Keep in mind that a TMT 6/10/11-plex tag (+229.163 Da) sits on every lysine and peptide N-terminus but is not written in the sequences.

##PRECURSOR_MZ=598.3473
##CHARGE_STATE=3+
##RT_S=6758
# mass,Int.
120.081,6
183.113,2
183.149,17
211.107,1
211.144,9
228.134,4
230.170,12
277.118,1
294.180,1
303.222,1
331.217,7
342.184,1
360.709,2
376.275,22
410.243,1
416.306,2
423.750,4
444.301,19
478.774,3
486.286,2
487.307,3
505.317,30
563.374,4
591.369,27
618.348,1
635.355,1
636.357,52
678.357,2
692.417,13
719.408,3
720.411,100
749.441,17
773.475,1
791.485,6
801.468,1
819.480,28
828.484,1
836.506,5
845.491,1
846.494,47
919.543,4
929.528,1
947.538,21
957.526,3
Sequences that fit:
* TLFEVQPLMEK [high]
Precursor mass error: -0.5 ppm | Intensity explained: 95% | Cleavages seen: 10 of 10 | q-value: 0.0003 | Observed mass: 1792.020 Da
Assigned peaks: y1 376.275, y2 505.317, y3 636.357, y4 749.441, y5 846.494, y5(2+) 423.750, b1 331.217, b2 444.301, b3 591.369, b4 720.411, b5 819.480, b6 947.538, y2-18 487.307, y3-18 618.348, y5-18 828.484, y6-17 957.526, y6-18(2+) 478.774, b5-18 801.468, b6-18 929.528, a1 303.222, a2 416.306, a3 563.374, a4 692.417, a5 791.485, a6 919.543, int PL-28 183.149, int PL 211.144, int VQ 228.134, int FE 277.118, int PLM 342.184, imm. F 120.081, tag ion 230.170

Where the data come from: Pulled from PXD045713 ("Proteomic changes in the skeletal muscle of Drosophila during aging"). Species of origin: Drosophila melanogaster. Experimental condition: run type: fraction series; strain: w1118; material: thorax (skeletal muscle), male; mixed conditions: age 1 week and 8 weeks; fraction: 3. Protease: trypsin. Instrument: Orbitrap Fusion (fragmentation by HCD).